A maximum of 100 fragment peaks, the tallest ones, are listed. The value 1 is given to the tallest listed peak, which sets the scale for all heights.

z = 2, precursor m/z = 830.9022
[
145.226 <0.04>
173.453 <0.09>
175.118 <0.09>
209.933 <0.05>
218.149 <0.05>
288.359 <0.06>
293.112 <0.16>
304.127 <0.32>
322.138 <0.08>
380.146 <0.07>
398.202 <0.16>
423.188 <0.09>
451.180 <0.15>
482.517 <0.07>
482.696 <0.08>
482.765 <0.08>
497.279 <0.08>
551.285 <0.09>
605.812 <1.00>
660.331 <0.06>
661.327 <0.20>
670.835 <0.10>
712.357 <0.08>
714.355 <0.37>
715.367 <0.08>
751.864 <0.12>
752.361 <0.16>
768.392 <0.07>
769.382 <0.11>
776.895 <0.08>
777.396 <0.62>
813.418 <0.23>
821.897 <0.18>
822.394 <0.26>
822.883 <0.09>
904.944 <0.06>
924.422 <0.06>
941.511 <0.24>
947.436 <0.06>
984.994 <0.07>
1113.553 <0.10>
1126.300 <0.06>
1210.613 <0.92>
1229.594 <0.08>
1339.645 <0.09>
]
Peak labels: 605.81: y10^2+, 1210.61: y10, 714.36: y5, 304.13: b3-H2O, 822.39: precursor-NH3^2+, 941.51: y7, 813.42: y6, 661.33: y11-H2O^2+, 821.90: precursor-H2O^2+, 398.20: internal PGDK, 293.11: internal YE, 752.36: y12^2+ iso1, 451.18: b4, 751.86: y12^2+, 1113.55: y9, 551.29: y4, 1339.65: y11, 175.12: y1, 423.19: a4, 322.14: b3, 947.44: b9, 660.33: internal PGDKVY
Suggested sequence: ASYEPGDKVYYVNR
Probability: 99%
Mods: none
Chemical formula: C75H109N19O24
Monoisotopic mass: 1659.7893 Da
Precursor mass error: +0.3 ppm
Matched intensity: 70%
Bonds covered: 9 of 13
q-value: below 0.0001
Measured neutral mass: 1659.790 Da
Order not fixed by the main ion series: A1-S2, G6-D7, Y11-N13

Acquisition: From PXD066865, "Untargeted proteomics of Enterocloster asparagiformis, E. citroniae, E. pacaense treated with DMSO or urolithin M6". Experimental condition: material: cell lysate; treatment: vehicle (DMSO); time: 4 h. Digestion was done with trypsin. Instrument: Orbitrap Fusion.